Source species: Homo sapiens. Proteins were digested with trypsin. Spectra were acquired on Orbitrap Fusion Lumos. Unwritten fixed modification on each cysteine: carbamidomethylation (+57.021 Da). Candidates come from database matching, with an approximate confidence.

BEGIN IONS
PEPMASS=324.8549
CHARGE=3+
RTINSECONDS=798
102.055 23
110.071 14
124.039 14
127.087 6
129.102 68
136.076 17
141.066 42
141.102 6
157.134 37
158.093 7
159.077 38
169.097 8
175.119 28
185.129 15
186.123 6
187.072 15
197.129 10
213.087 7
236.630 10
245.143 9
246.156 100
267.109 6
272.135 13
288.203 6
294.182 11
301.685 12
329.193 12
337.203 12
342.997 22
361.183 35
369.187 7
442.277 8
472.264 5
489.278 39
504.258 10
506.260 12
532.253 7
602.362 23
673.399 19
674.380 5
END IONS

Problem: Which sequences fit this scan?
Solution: GELALKDAR
Confidence: secure
Not ruled out: none found

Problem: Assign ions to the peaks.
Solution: 102.055 = Imm-E; 157.134 = internal LA-28; 158.093 = y1-17; 159.077 = a2; 175.119 = y1; 185.129 = internal LA; 187.072 = b2; 236.630 = y4-17^2; 245.143 = y4^2; 246.156 = y2; 301.685 = y5^2; 337.203 = y6^2; 361.183 = y3; 489.278 = y4; 602.362 = y5; 673.399 = y6

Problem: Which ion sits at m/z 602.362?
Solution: m/z 602.362 represents y5, namely the last 5 residues (LKDAR), charge 1+.

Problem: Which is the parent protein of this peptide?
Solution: Keratin, type II cytoskeletal 75 (KRT75, O95678), residues 402 to 410 (shared; other genes: 2).

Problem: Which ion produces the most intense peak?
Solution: The signal at m/z 246.156 corresponds to y2, namely the last 2 residues (AR), charge 1+.

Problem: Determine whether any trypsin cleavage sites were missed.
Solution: Yes: after K6 (1 in all).